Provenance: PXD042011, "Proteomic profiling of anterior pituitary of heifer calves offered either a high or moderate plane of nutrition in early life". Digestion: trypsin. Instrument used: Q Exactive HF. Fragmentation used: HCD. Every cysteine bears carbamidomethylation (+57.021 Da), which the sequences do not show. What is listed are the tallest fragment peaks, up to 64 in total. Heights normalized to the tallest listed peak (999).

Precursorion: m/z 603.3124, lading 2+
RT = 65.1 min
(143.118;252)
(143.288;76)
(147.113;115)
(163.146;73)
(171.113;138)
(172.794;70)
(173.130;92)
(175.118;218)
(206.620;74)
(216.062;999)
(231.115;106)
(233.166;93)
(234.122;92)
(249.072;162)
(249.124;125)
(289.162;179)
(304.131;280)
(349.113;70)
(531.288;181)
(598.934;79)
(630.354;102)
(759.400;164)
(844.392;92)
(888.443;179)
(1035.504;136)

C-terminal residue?
Arginine, written R.

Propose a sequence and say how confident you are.
VAFEELLDNR
Chance of being right: 0.99
Next best: -

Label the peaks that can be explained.
143.12 -> a2, 175.12 -> y1, 888.44 -> y7, 289.16 -> y2, 759.40 -> y6, 171.11 -> b2, 1035.50 -> y8, 630.35 -> y5

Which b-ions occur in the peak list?
b2.

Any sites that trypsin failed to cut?
None.

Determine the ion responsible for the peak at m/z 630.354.
Peak m/z 630.354 -> y5: the last 5 residues (LLDNR), charge 1+.